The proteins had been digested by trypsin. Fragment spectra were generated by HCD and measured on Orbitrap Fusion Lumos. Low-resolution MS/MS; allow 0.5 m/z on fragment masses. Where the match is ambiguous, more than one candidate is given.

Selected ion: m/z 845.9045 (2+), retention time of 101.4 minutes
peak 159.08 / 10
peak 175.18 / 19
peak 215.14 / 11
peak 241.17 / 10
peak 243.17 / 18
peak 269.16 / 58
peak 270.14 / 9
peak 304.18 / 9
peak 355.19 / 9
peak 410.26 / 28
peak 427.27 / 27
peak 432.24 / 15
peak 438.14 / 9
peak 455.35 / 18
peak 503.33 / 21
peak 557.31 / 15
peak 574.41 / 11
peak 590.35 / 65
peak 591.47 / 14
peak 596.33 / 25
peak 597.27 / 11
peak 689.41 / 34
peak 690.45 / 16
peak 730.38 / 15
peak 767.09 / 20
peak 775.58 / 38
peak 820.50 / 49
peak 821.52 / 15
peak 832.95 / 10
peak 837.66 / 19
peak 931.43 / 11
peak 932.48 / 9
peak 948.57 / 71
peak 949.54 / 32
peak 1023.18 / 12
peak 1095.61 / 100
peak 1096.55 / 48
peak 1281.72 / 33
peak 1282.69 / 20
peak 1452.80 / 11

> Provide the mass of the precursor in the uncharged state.
Result 1689.794 Da; calc: (m/z − 1.00728) × 2.

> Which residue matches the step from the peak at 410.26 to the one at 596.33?
Gap: 186.07 | Match: tryptophan (W) | Residue mass: 186.08

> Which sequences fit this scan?
[Formyl]-IPGNWFQMVSAQER
Confidence: 90%

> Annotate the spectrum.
{"175.18": "y1", "304.18": "y2", "432.24": "y3", "503.33": "y4", "590.35": "y5", "689.41": "y6", "820.50": "y7", "948.57": "y8", "1095.61": "y9", "1281.72": "y10", "1452.80": "y12", "775.58": "y13++", "410.26": "b4", "596.33": "b5", "931.43": "y8-NH3", "159.08": "imm(W)", "591.47": "y5 iso1", "597.27": "b5 iso1", "690.45": "y6 iso1", "821.52": "y7 iso1", "949.54": "y8 iso1", "1096.55": "y9 iso1", "1282.69": "y10 iso1"}